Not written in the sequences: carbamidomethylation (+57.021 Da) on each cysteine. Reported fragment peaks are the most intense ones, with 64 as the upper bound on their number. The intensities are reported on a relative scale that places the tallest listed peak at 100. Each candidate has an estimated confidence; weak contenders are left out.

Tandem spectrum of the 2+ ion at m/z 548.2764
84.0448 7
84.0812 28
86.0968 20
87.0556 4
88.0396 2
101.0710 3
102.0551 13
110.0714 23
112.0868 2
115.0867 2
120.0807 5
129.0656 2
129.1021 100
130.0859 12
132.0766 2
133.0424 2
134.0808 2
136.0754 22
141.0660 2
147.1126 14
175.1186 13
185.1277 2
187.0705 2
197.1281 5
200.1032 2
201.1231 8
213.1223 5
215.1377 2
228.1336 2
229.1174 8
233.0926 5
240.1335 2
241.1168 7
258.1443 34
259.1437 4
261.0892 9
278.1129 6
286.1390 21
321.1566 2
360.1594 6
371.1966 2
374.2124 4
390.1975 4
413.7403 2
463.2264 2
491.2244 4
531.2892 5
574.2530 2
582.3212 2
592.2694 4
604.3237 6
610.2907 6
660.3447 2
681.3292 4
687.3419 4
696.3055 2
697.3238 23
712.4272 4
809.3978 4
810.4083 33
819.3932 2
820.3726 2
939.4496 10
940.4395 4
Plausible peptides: none found

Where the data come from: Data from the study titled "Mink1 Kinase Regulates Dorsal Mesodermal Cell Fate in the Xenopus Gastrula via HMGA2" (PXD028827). Source species: Xenopus tropicalis. The sample: material: whole embryo lysate, soluble fraction; genotype: mink1 crispant; treatment: Cas9 with mink1 sgRNA injection; time: stage 12. Acquisition was done on LTQ Orbitrap Elite.